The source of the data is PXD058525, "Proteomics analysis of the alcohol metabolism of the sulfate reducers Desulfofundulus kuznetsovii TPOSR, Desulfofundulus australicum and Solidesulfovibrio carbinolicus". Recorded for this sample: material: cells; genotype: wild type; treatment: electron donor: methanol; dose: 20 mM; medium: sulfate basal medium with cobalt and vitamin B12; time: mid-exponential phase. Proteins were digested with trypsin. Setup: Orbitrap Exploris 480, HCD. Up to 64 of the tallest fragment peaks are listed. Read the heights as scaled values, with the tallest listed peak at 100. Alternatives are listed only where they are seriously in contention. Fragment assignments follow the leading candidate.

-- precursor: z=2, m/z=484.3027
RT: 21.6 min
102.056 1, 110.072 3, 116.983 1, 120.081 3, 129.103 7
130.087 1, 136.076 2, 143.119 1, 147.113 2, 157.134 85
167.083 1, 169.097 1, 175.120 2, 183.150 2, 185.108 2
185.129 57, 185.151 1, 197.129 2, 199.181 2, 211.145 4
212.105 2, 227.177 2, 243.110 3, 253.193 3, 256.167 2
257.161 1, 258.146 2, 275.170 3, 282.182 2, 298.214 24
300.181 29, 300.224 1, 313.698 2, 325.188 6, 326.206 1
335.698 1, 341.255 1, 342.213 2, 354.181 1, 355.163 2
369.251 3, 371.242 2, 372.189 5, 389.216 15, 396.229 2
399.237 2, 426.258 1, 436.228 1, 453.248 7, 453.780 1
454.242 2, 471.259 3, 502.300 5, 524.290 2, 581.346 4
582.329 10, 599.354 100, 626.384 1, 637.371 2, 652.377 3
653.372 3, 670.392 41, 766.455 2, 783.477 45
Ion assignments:
ion	m/z
y1	147.113
y2	275.170
y3	389.216
y4	502.300
y5	599.354
y5^2	300.181
y6	670.392
y6^2	335.698
y7	783.477
b2	185.129
b3	298.214
b4	369.251
y1-H2O	129.103
y1-NH3	130.087
y2-H2O	257.161
y2-NH3	258.146
y3-NH3	372.189
y5-NH3	582.329
y7-NH3	766.455
a2	157.134
a4	341.255
internal AP	169.097
internal PL-CO	183.150
internal IL-CO	199.181
internal PL	211.145
internal IL	227.177
internal NQ	243.110
internal LAP	282.182
internal PLN	325.188
internal APLN	396.229
internal PLNQ	453.248
Putative IDs:
- AILAPLNQK (99%)
PTMs: none
Molecular formula: C44H78N12O12
Monoisotopic mass: 966.5862 Da
Precursor error: +4.8 ppm
Intensity explained: 88%
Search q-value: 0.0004
From protein: Uncharacterized protein (C3Y92_02595, A0A4P6HHE6)
Measured neutral mass: 966.591 Da
Stretches of unproven order: A1-I2